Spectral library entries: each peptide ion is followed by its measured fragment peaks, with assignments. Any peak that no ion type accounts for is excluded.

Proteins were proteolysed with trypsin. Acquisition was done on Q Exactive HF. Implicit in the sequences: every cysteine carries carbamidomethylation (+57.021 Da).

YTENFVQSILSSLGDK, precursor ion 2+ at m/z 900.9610
129.103 / 41.7 y1-H2O
130.087 / 14.3 y1-NH3
136.076 / 100.0 imm(Y)
147.113 / 21.8 y1
237.124 / 30.8 a2
247.108 / 32.0 b2-H2O
262.142 / 10.2 y2
265.119 / 26.8 b2
319.163 / 13.5 y3
329.182 / 10.8 int(QSI)
345.145 / 15.1 int(TEN)
376.153 / 12.1 b3-H2O
391.165 / 10.3 int(ENF)
432.248 / 15.2 y4
508.204 / 8.8 b4
519.283 / 16.3 y5
606.310 / 37.4 y6
655.268 / 12.3 b5
719.400 / 37.2 y7
832.483 / 14.9 y8
919.510 / 42.9 y9
1030.555 / 37.2 y10-NH3
1047.569 / 66.3 y10
1146.649 / 55.0 y11
1293.717 / 17.9 y12
1407.738 / 9.7 y13
Match probability: 99%

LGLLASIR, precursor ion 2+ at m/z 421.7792
86.097 / 17.8 imm(L/I)
112.088 / 1.3 imm(R-NH3)
143.118 / 100.0 a2
158.093 / 3.1 y1-NH3
175.119 / 10.9 y1
199.181 / 1.3 int(LL-CO)
201.124 / 1.0 int(SI)
227.176 / 1.4 int(LL)
256.202 / 26.7 a3
284.198 / 5.0 b3
446.273 / 9.3 y4
559.358 / 34.0 y5
672.442 / 15.4 y6
Match probability: 95%

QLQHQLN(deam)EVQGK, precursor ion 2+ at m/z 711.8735
101.072 / 52.0 a1
110.072 / 97.5 imm(H)
129.103 / 59.5 y1-H2O
130.087 / 11.7 y1-NH3
147.113 / 33.5 y1
186.088 / 11.6 int(QG)
186.124 / 15.4 y2-H2O
187.108 / 9.5 y2-NH3
204.135 / 100.0 y2
214.155 / 32.2 a2
224.139 / 18.1 b2-H2O
225.124 / 9.0 b2-NH3
228.135 / 11.4 int(VQ)
242.150 / 21.2 b2
266.125 / 18.5 int(QH)
314.183 / 29.9 y3-H2O
315.166 / 47.4 y3-NH3
332.193 / 37.1 y3
352.199 / 15.1 b3-H2O
370.210 / 12.8 b3
379.209 / 6.9 int(LQH)
386.203 / 8.0 y7-NH3++
431.262 / 23.9 y4
487.740 / 17.1 b8-H2O++
489.258 / 15.1 b4-H2O
490.243 / 19.0 b4-NH3
507.268 / 22.7 b4
527.273 / 18.9 y9++
560.305 / 19.9 y5
582.294 / 8.7 y10-H2O++
582.793 / 11.3 y10-NH3++
617.313 / 14.1 b5-H2O
618.302 / 38.2 b5-NH3
635.324 / 11.9 b5
675.334 / 42.6 y6
702.871 / 59.6 precursor-H2O++
703.362 / 76.0 precursor-NH3++
730.407 / 6.5 b6-H2O
731.391 / 20.2 b6-NH3
748.415 / 10.7 b6
788.418 / 35.6 y7
845.419 / 16.4 b7-H2O
846.409 / 12.8 b7-NH3
899.449 / 12.9 y8-NH3
916.475 / 15.3 y8
974.461 / 15.7 b8-H2O
975.456 / 30.9 b8-NH3
992.471 / 9.0 b8
1053.528 / 19.2 y9
1074.529 / 17.2 b9-NH3
1091.546 / 7.1 b9
1202.577 / 10.3 b10-NH3
Match probability: 99%

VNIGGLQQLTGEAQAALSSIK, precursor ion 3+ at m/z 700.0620
147.113 / 25.8 y1
186.125 / 15.7 a2
197.093 / 15.2 b2-NH3
214.119 / 100.0 b2
228.134 / 25.2 int(IGG)
240.099 / 11.5 int(GEA-H2O)
258.109 / 12.7 int(GEA)
260.198 / 11.9 y2
271.141 / 8.6 int(AQA)
288.122 / 17.1 int(TGE)
299.173 / 13.1 int(GLQ)
310.173 / 7.3 b3-NH3
327.204 / 22.5 b3
347.229 / 19.4 y3
356.195 / 13.1 int(GGLQ)
384.225 / 7.8 b4
434.263 / 24.5 y4
537.305 / 8.9 b6-NH3
547.347 / 19.8 y5
554.331 / 13.4 b6
618.384 / 50.0 y6
682.394 / 16.8 b7
689.425 / 50.1 y7
800.446 / 17.0 y8-NH3
810.449 / 24.8 b8
817.483 / 28.7 y8
888.517 / 25.5 y9
1074.581 / 50.2 y11
1157.626 / 7.8 y12-H2O
1175.626 / 42.1 y12
Match probability: 99%